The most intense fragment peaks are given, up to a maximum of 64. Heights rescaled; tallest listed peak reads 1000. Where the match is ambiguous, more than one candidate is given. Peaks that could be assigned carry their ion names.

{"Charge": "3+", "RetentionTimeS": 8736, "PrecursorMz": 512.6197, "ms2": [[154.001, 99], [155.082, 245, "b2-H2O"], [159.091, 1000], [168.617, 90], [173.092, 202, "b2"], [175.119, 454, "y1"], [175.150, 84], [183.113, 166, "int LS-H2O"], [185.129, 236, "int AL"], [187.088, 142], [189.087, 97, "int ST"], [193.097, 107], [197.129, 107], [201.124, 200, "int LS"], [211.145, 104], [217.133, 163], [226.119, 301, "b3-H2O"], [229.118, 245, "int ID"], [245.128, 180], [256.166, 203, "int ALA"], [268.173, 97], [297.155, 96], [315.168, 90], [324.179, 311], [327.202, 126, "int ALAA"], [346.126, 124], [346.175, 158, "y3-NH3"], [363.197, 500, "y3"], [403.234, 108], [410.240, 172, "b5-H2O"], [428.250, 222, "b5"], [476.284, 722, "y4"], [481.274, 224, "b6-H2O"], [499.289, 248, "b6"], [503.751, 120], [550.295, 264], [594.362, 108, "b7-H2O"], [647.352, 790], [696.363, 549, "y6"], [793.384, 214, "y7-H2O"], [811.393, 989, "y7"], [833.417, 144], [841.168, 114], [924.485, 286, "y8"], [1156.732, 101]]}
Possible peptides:
* ATALAALIDGYLSTR (near certain)
Monoisotopic mass: 1534.8355 Da
Error: +1.1 ppm
Bond coverage: 9 of 14
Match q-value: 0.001
Measured neutral mass: 1534.837 Da

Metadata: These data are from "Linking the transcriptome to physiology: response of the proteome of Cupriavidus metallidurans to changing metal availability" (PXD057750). The sample was taken from Cupriavidus metallidurans CH34. Recorded for this sample: medium: Tris-buffered mineral salt medium with sodium gluconate. The enzyme used for digestion was trypsin. Fragment spectra were generated by HCD and measured on Orbitrap Exploris 480.